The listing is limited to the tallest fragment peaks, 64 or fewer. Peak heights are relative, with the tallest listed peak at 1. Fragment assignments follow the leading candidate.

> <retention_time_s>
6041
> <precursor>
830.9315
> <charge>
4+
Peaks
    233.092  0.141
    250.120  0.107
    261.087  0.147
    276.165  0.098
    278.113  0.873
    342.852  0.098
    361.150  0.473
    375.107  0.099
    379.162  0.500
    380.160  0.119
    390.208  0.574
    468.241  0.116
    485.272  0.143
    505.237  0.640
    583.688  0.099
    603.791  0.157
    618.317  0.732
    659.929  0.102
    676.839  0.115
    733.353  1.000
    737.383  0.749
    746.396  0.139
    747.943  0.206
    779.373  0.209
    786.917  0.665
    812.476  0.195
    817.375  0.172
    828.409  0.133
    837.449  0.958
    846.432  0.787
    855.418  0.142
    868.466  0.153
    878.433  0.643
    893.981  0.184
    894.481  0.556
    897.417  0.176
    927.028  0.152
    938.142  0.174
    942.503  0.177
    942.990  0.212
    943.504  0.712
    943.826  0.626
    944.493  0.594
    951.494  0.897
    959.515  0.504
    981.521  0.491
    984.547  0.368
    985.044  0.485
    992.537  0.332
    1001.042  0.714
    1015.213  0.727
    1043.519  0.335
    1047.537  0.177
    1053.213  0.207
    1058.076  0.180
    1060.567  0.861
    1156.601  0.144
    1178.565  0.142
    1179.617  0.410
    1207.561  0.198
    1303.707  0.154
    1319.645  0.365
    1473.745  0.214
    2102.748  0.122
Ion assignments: [(250.120, "a2"), (261.087, "b2-17"), (276.165, "y2"), (278.113, "b2"), (361.150, "b3-18"), (379.162, "b3"), (390.208, "y3"), (485.272, "LKDQ internal"), (505.237, "y4"), (603.791, "b10(2+)"), (618.317, "y5"), (733.353, "y6"), (737.383, "y13(2+)"), (786.917, "y14(2+)"), (817.375, "b7-18"), (828.409, "y7-18"), (837.449, "y15(2+)"), (846.432, "y7"), (893.981, "y16(2+)"), (894.481, "y16(2+) 13C"), (942.503, "y8-17"), (942.990, "y17-17(2+)"), (943.504, "y25(3+)"), (951.494, "y17(2+)"), (959.515, "y8"), (992.537, "y18-17(2+)"), (1001.042, "y18(2+)"), (1043.519, "y9-17"), (1060.567, "y9"), (1319.645, "b11"), (1473.745, "y13")]
Candidate: YNTIDDLKDQIVDLTVGNNKTLLDIDNTR with an M+1 precursor
Est. probability: 0.90
Runners-up: none in contention
Modifications: none | Molecular formula: C142H235N39O52 | Monoisotopic mass: 3318.6943 Da | Explained intensity: 65% | Backbone bonds with an ion: 18 of 28 | Neutral mass: 3319.697 Da (M+1 peak) | Order not fixed by the main ion series: Y1-N2, D5-Q10, G17-K20, T28-R29

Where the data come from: Sample: Homo sapiens. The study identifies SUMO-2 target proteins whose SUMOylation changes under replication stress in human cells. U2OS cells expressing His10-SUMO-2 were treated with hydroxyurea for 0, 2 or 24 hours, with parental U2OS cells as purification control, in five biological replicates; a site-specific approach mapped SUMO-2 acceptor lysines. The fragments were produced by HCD.